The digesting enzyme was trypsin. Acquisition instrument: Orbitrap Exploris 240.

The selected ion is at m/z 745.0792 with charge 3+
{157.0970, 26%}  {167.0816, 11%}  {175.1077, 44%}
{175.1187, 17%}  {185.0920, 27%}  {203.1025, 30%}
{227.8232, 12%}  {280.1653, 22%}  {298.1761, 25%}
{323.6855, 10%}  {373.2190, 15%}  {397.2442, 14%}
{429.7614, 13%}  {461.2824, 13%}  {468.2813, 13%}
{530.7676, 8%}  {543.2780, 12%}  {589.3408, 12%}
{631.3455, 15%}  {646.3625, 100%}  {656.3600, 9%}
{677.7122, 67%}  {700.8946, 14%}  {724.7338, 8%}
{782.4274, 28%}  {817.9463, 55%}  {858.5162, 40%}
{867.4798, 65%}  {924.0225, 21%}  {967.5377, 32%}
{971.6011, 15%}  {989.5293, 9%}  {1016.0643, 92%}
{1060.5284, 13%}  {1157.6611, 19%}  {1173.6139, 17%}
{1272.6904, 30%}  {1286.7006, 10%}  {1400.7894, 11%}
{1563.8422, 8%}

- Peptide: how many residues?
  21 residues in total.

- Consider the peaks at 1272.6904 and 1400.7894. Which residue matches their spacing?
  A residue mass of 128.0950, that of lysine (K), matches the observed gap of 128.0990.

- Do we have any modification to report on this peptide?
  No, none to report.

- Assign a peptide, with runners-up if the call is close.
  * TTPSIVAYKDGEILVGQSAKR - 0.99

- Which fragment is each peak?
  internal VG at 157.10; a(2)+ at 175.11; y(1)+ at 175.12; b(2)-H2O+ at 185.09; b(2)+ at 203.10; internal PSI-H2O at 280.17; internal PSI at 298.18; y(6)++ at 323.69; y(7)++ at 373.22; internal PSIV at 397.24; y(8)++ at 429.76; y(4)+ at 461.28; internal PSIVA at 468.28; y(5)+ at 589.34; internal PSIVAY at 631.35; y(6)+ at 646.36; y(19)+++ at 677.71; y(13)++ at 700.89; y(14)++ at 782.43; y(15)++ at 817.95; y(8)+ at 858.52; y(16)++ at 867.48; y(17)++ at 924.02; y(18)++ at 967.54; y(9)+ at 971.60; y(19)++ at 1016.06; y(11)+ at 1157.66; y(12)+ at 1272.69; y(13)+ at 1400.79; y(14)+ at 1563.84